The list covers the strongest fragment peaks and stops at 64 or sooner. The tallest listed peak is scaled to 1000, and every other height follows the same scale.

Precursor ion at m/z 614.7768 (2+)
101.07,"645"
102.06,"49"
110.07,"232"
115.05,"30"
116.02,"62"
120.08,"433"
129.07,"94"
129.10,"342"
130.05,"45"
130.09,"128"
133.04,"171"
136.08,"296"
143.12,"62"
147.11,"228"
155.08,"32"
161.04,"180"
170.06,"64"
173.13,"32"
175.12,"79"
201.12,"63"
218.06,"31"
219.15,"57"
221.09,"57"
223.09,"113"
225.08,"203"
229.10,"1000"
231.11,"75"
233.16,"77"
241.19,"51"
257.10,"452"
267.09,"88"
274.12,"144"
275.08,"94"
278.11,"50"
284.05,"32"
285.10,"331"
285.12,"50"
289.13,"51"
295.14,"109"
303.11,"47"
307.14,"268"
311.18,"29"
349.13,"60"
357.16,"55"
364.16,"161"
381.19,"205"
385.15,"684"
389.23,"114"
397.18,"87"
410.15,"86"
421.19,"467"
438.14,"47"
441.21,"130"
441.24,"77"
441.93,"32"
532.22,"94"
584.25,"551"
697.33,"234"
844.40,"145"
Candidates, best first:
1) C(pyrocam)IQFIYGGC(cam)K (more likely than not)
Precursor neutral mass: 1227.539 Da
Labelled peaks: 101.07 -> Q immonium; 115.05 -> internal GG; 116.02 -> a1; 120.08 -> F immonium; 129.10 -> y1-H2O; 130.09 -> y1-NH3; 133.04 -> C(cam) immonium; 136.08 -> Y immonium; 147.11 -> y1; 218.06 -> internal GC(cam); 221.09 -> internal YG; 229.10 -> a2; 257.10 -> b2; 275.08 -> internal GGC(cam); 278.11 -> internal YGG; 289.13 -> y2-H2O; 307.14 -> y2; 357.16 -> a3; 364.16 -> y3; 385.15 -> b3; 421.19 -> y4; 438.14 -> internal YGGC(cam); 532.22 -> b4; 584.25 -> y5; 697.33 -> y6; 844.40 -> y7

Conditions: The sample is from Rattus norvegicus. Proteolysis: trypsin.